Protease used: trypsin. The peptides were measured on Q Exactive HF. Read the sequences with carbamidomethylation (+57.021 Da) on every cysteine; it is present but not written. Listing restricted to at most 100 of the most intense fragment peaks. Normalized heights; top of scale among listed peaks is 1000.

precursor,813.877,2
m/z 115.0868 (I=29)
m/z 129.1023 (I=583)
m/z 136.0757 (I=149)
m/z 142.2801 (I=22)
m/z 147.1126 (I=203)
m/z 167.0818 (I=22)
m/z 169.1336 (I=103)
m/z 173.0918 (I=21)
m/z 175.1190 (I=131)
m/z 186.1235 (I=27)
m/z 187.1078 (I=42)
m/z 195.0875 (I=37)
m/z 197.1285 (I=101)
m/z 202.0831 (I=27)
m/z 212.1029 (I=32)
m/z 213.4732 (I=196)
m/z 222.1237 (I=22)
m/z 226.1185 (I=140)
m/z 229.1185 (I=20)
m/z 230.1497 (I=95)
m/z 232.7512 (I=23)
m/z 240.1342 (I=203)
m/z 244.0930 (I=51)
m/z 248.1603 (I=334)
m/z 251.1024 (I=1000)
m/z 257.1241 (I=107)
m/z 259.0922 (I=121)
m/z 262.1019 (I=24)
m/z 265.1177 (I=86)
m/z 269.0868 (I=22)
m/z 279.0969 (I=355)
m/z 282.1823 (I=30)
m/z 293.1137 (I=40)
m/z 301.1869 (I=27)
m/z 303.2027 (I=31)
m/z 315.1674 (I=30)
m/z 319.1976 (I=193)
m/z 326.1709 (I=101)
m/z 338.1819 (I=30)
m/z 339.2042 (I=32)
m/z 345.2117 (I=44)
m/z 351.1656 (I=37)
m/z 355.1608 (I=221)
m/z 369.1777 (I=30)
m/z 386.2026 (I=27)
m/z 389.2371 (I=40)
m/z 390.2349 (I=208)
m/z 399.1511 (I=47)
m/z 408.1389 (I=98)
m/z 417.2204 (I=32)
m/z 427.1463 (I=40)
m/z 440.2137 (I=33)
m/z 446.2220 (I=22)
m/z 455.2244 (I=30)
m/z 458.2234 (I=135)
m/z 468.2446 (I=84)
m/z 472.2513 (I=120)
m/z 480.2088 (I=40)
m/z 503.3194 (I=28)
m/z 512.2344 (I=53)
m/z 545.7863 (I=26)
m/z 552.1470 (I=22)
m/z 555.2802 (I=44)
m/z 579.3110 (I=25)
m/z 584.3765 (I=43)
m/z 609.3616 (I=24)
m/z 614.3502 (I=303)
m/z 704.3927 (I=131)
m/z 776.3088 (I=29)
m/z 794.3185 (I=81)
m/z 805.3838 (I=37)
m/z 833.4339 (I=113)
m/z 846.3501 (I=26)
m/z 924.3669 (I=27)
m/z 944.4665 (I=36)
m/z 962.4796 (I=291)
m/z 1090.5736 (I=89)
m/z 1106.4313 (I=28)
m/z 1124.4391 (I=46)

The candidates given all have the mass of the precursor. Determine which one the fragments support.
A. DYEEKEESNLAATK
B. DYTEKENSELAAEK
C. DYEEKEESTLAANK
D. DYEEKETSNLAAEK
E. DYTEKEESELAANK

(A)
In terms of matched b and y ions, the counts are 15 for A, 2 for B, 10 for C, 9 for D and 2 for E.

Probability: 0.99
Explained peaks: {"y1": 147.1126, "y2": 248.1603, "y3": 319.1976, "y4": 390.2349, "y5": 503.3194, "y7": 704.3927, "y8": 833.4339, "y8++": 417.2204, "y9": 962.4796, "y10": 1090.5736, "y10++": 545.7863, "b2": 279.0969, "b3": 408.1389, "b6": 794.3185, "b9": 1124.4391, "y1-H2O": 129.1023, "y2-H2O": 230.1497, "y3-H2O": 301.1869, "y9-H2O": 944.4665, "b6-H2O": 776.3088, "b9-H2O": 1106.4313, "a2": 251.1024, "int(AT)": 173.0918, "int(SN)": 202.0831, "int(EE)": 259.0922, "int(YE-CO)": 265.1177, "int(YE)": 293.1137, "int(SNL)": 315.1674, "int(SNLA)": 386.2026, "immonium Y": 136.0757}